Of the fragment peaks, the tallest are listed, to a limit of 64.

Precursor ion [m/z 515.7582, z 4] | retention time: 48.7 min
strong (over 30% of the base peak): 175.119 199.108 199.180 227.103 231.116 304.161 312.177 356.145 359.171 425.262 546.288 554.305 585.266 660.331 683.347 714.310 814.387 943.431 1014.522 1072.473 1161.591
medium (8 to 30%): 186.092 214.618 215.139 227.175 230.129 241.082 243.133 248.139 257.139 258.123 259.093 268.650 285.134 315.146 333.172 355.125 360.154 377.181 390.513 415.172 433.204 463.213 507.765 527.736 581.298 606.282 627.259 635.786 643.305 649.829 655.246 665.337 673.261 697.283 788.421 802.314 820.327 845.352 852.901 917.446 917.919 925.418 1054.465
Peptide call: LLEENYHFPEKNIEER
Match confidence: 99%
Mods: none | Elemental formula: C92H138N24O30 | Monoisotopic mass: 2059.0011 Da | Mass error: +1.3 ppm | Intensity explained: 30% | Bond coverage: 11 of 15 | Protein's organism: Streptococcus mutans
Assigned peaks: y1+ (175.119), y2+ (304.161), y3+ (433.204), y4+ (546.288), y5+ (660.331), y6+ (788.421), y8+ (1014.522), y8++ (507.765), y9+ (1161.591), y9++ (581.298), y10++ (649.829), y13++ (852.901), b2+ (227.175), y5-NH3+ (643.305), a2+ (199.180), int NYH (415.172)
Probable second peptide in the scan: QFTPEEMEELHR (3+), giving y2+ (312.177), b3+ (377.181), y3+ (425.262), y4+ (554.305), y5+ (683.347), y6+ (814.387), y7+ (943.431), y8+ (1072.473)

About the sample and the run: The specimen is from Streptococcus mutans serotype C. Conditions of this sample: material: cytoplasmic membrane; medium: Terleckyj defined medium; genotype: srtA deletion. The protease here was trypsin. Instrument | Q Exactive HF.